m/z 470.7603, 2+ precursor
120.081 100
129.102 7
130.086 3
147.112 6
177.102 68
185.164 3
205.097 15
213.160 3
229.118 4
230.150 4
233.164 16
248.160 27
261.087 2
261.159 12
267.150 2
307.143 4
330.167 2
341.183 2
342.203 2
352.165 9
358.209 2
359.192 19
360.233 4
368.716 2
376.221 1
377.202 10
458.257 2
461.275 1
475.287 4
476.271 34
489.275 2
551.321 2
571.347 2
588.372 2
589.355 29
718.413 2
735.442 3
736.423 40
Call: GFFLVQ(+0.98)TK, 0.99
Monoisotopic mass: 939.5066 Da
Mass error: -0.6 ppm
Matched intensity: 93%
Protein match: Protein XRP2 (RP2, O75695)
Organism: Homo sapiens
Stretches of unproven order: G1-F2
Annotation: y1 +K 147.112 | y2 +T 248.160 | y3 +Q(+0.98) 377.202 | y4 +V 476.271 | y5 +L 589.355 | y6 +F 736.423 | y6 2+ 368.716 | b2 +GF 205.097 | b3 +F 352.165 | y1-H2O 129.102 | y1-NH3 130.086 | y2-H2O 230.150 | y3-H2O 359.192 | y4-H2O 458.257 | y5-H2O 571.347 | y6-H2O 718.413 | a2 177.102 | LV-CO internal 185.164 | LV internal 213.160 | VQ(+0.98) internal 229.118 | FL-CO internal 233.164 | FL internal 261.159 | VQ(+0.98)T internal 330.167 | LVQ(+0.98) internal 342.203 | Imm-F 120.081

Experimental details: The biological material was derived from Homo sapiens. Digested with trypsin. The spectra were recorded with HCD fragmentation.